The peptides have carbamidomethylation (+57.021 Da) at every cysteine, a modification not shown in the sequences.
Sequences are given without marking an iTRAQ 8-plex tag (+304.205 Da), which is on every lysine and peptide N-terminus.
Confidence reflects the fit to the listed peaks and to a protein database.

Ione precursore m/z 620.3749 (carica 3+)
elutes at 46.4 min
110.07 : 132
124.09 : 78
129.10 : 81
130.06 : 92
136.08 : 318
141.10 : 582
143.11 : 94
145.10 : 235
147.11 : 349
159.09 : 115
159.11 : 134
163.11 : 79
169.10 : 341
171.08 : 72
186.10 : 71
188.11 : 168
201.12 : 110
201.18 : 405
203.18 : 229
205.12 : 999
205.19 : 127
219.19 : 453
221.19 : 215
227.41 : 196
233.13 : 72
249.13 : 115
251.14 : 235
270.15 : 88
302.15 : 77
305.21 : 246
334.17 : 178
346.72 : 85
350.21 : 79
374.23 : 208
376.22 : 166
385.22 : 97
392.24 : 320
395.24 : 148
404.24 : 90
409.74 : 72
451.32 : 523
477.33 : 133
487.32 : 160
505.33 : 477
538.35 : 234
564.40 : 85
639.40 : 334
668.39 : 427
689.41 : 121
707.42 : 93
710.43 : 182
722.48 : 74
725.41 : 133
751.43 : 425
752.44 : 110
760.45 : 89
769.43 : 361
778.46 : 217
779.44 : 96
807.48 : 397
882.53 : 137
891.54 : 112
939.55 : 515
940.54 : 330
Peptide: SLYTLGLPATSK
Est. probability: 0.99
Calculated monoisotopic mass: 1858.1025 Da
Precursor error: +0.2 ppm
Explained intensity: 41%
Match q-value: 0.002
Fragment assignments: 451.32 y(1) | 939.55 b(6) | 505.33 b(2) | 668.39 b(3) | 751.43 b(4)-H2O | 807.48 y(5) | 769.43 b(4) | 639.40 y(3) | 392.24 b(1) | 136.08 imm. Y | 305.21 cleaved tag | 538.35 y(2) | 710.43 y(4) | 487.32 b(2)-H2O | 395.24 y(5)-H2O²⁺ | 882.53 b(5) | 477.33 a(2) | 404.24 y(5)²⁺ | 270.15 int PAT | 346.72 y(4)-H2O²⁺

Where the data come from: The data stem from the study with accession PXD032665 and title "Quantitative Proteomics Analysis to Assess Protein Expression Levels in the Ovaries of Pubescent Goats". Species: Capra hircus. Sample conditions: strain: Anhui white goat; material: ovary; itraq mix: prepubertal and pubertal ovaries. Proteins were cut into peptides with trypsin. These spectra were measured on Q Exactive HF.